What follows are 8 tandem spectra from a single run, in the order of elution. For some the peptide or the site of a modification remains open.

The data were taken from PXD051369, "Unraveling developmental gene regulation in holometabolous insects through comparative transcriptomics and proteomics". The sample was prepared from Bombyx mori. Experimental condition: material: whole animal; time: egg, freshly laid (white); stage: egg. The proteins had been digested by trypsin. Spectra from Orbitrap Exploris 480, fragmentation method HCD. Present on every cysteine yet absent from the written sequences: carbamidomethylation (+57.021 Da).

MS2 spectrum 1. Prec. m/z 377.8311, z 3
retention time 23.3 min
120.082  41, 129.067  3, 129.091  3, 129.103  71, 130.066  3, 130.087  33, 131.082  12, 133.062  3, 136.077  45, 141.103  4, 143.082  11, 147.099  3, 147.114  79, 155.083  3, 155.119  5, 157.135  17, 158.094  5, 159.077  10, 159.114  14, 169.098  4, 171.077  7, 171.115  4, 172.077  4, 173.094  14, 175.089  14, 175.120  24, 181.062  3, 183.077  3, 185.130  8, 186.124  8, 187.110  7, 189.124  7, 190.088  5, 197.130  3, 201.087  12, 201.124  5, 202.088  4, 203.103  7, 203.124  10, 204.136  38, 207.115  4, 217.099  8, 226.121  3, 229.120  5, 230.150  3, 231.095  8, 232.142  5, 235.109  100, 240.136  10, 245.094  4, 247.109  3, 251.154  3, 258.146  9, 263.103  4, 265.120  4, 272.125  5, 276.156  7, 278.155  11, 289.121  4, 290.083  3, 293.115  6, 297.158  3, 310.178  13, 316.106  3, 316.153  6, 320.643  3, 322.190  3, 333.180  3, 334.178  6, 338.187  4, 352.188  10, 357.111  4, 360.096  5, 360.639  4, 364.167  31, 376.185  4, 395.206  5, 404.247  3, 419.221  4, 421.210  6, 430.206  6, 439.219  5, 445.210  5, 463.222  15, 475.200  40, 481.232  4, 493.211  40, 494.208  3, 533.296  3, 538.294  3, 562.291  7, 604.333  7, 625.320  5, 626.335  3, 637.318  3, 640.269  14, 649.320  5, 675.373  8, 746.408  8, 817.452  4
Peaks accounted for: -
Possible peptides: none found

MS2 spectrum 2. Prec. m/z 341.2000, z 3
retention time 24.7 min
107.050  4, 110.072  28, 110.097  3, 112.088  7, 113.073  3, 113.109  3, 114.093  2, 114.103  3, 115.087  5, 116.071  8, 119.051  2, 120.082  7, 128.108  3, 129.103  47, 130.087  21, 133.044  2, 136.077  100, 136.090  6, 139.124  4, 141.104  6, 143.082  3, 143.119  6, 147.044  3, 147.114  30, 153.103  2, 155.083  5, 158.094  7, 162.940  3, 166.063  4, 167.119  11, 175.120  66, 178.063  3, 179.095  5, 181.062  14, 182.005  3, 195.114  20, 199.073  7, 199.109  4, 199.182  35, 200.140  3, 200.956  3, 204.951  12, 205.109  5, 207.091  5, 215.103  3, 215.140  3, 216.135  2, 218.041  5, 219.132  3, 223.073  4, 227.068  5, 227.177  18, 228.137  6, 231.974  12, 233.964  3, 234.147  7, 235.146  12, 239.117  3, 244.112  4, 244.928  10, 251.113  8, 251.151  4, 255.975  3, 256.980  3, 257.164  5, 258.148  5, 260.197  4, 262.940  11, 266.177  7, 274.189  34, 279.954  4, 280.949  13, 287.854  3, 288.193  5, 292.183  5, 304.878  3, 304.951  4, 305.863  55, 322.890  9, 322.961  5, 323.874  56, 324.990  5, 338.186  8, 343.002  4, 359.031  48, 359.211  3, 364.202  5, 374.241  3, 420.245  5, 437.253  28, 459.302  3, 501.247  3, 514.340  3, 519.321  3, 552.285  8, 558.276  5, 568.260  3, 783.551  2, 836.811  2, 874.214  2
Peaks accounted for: -
Possible peptides: no reliable match

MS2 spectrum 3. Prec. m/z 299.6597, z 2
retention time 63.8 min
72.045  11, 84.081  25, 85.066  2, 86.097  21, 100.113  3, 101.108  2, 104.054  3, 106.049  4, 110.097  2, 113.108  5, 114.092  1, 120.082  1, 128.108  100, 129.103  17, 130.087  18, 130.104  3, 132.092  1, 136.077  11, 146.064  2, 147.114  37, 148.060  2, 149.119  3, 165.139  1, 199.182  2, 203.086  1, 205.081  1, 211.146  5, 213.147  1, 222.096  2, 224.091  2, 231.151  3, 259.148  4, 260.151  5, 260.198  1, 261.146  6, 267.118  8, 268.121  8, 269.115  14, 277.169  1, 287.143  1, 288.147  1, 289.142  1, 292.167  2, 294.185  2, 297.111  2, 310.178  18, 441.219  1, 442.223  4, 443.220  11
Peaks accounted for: -
Possible peptides: unassigned

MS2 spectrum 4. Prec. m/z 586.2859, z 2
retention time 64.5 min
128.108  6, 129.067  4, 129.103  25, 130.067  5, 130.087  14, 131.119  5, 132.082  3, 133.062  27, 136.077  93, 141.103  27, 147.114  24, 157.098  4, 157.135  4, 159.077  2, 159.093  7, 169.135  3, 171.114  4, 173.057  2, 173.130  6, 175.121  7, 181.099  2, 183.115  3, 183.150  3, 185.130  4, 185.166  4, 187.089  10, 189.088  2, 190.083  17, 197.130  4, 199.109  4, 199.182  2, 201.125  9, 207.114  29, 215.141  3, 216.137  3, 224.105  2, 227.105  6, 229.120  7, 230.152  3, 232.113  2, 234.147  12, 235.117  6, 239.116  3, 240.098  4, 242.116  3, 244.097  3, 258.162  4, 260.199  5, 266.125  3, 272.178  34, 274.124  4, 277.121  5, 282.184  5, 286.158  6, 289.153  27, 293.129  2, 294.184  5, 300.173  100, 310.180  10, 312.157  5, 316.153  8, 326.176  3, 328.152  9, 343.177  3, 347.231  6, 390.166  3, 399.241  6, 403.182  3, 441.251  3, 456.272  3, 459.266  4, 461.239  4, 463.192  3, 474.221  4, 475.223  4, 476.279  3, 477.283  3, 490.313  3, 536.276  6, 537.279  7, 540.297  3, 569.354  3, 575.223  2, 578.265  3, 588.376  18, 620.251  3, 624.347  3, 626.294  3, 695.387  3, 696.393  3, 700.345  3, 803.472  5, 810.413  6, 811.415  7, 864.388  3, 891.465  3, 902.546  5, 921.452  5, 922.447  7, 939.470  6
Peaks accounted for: -
Possible peptides: no peptide assigned

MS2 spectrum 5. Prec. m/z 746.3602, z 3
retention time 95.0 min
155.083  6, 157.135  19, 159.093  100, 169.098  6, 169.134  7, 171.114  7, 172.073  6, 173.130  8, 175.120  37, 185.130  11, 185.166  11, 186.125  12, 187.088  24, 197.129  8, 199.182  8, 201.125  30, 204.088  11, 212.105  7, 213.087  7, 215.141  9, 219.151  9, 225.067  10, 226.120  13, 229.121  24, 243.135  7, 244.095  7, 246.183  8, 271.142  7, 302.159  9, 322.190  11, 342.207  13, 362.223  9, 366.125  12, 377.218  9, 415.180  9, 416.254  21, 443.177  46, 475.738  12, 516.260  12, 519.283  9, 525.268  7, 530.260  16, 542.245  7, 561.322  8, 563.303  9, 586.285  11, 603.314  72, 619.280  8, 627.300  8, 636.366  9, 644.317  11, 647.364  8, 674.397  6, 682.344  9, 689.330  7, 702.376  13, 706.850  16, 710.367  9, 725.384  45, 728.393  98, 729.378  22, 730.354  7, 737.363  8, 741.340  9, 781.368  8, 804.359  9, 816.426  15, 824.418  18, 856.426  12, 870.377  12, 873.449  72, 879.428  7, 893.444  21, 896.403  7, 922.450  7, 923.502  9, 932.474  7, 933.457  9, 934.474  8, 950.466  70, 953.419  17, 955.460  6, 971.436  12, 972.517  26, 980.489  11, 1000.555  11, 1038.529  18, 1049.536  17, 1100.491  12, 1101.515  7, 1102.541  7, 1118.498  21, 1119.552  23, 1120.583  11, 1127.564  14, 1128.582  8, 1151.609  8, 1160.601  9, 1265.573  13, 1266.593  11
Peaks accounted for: y1 at 175.12, b2-H2O at 187.09, int VGN at 271.14, y5²⁺ at 302.16, y3 at 377.22, y5-NH3 at 586.29, y5 at 603.31, b6 at 627.30, y6 at 702.38, b7 at 741.34, y7 at 816.43, y8-NH3 at 856.43, b8 at 870.38, y8 at 873.45, b9-H2O at 953.42, b9 at 971.44, y9 at 972.52, b10-H2O at 1100.49, b10 at 1118.50, b11 at 1265.57
Possible peptides:
  GFHGDLNETFFVGNVPETTR (prob. 0.99)

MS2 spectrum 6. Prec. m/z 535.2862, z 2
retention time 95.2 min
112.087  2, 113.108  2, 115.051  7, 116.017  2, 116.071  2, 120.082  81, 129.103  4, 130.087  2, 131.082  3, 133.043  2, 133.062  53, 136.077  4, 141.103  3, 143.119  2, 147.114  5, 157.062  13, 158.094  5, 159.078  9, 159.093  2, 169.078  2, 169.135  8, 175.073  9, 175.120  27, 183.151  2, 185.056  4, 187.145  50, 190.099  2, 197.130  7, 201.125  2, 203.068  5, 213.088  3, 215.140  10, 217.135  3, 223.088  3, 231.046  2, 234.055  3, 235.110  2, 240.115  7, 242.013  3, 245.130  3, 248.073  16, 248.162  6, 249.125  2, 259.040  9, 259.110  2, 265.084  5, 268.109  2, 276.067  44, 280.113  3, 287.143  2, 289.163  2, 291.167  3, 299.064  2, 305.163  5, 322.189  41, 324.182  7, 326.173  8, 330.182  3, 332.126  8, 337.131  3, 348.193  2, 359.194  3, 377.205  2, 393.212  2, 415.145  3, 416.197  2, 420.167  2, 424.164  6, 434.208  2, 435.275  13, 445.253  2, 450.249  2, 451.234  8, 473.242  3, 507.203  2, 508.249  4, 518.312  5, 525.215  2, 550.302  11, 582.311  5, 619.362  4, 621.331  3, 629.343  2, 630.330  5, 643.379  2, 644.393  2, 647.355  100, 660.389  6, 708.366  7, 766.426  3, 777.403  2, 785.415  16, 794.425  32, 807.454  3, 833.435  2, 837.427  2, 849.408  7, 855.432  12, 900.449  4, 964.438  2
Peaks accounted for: Imm-F at 120.08, y1-H2O at 129.10, y1-NH3 at 130.09, y1 at 147.11, a2 at 187.15, b2-H2O at 197.13, b2 at 215.14, y2 at 248.16, int LFS-H2O at 330.18, int LFS at 348.19, y3-H2O at 359.19, y3 at 377.21, y4 at 508.25, y5 at 621.33, y6 at 708.37, y7-H2O at 837.43, y7 at 855.43
Possible peptides:
  TLFSLMETK (prob. 0.98)
Likely interfering peptide: DCFPVEFR, 2+, precursor 535.25. Ions: y1 at 175.12, b2 at 276.07, y2 at 322.19, y3 at 451.23, y4 at 550.30, y5 at 647.36, y6 at 794.43

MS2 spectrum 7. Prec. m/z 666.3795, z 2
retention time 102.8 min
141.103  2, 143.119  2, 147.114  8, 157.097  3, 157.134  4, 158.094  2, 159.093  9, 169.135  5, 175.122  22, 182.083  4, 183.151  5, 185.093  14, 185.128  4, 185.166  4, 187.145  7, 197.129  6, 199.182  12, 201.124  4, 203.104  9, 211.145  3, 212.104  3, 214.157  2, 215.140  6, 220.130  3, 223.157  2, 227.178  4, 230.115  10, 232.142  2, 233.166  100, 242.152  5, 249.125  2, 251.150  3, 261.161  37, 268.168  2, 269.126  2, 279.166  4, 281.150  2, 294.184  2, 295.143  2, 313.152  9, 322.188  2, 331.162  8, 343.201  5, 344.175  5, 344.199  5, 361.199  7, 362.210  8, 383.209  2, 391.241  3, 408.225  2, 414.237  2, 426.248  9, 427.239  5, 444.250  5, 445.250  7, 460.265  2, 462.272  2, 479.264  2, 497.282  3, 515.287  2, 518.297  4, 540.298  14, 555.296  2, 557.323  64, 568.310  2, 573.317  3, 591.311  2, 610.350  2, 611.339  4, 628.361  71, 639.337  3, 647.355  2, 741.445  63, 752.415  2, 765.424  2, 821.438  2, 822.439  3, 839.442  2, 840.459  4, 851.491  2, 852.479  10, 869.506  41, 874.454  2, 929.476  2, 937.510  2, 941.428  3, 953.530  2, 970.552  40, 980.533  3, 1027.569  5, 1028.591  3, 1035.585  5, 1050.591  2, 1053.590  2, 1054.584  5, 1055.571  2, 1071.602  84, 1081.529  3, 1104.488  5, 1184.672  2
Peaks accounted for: int LA-CO at 157.13, y1-NH3 at 158.09, Imm-W at 159.09, int PV-CO at 169.14, y1 at 175.12, int TT-H2O at 185.09, int LA at 185.13, int IT-CO at 187.15, int PV at 197.13, int TT at 203.10, int TQ-H2O at 212.10, int QL-CO at 214.16, int IT at 215.14, int TQ at 230.12, a2 at 233.17, int QL at 242.15, b2 at 261.16, int APV at 268.17, int TTQ-H2O at 313.15, int TTQ at 331.16, int TQL at 343.20, y2-NH3 at 344.18, b3-H2O at 344.20, y2 at 361.20, b3 at 362.21, int PVW at 383.21, int TQLA at 414.24, int ITTQ at 444.25, b4-H2O at 445.25, y3 at 460.27, y4-NH3 at 540.30, y4 at 557.32, b5 at 591.31, y5-NH3 at 611.34, y5 at 628.36, y6 at 741.45, y7-NH3 at 852.48, y7 at 869.51, y8-NH3 at 953.53, y8 at 970.55, y9-H2O at 1053.59, y9-NH3 at 1054.58, y9 at 1071.60
Possible peptides:
  FITTQLAPVWR (prob. 0.99)

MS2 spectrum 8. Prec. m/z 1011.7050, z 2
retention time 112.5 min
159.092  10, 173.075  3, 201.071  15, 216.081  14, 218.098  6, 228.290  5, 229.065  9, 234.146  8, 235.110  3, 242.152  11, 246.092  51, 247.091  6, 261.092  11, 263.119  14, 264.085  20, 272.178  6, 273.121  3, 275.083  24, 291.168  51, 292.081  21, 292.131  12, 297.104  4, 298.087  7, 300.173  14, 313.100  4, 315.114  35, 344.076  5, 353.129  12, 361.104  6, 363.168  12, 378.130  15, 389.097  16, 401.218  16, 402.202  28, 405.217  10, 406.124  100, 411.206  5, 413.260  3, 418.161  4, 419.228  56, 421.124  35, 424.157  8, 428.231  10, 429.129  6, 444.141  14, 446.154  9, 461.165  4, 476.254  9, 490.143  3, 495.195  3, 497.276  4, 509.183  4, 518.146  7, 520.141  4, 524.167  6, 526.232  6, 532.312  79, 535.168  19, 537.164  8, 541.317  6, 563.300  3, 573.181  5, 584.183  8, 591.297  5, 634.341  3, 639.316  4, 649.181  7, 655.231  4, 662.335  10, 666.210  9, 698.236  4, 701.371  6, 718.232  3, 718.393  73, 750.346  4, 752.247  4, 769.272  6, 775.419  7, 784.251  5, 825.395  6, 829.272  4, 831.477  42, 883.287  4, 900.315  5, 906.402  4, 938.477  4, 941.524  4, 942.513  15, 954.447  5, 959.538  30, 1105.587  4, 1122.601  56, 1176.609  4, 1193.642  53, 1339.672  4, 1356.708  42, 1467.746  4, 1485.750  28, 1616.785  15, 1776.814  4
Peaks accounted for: -
Possible peptides: no peptide assigned
Some peaks fit a peptide that may have been co-isolated: MNCMEYAYQLWLQGSK, 2+, precursor 1011.46. Ions: y2 at 234.15, b2 at 246.09, y3 at 291.17, b3 at 406.12, y4 at 419.23, y5 at 532.31, b4 at 537.16, y6 at 718.39, b6 at 829.27, y7 at 831.48, y9 at 1122.60, y13 at 1616.79, y14 at 1776.81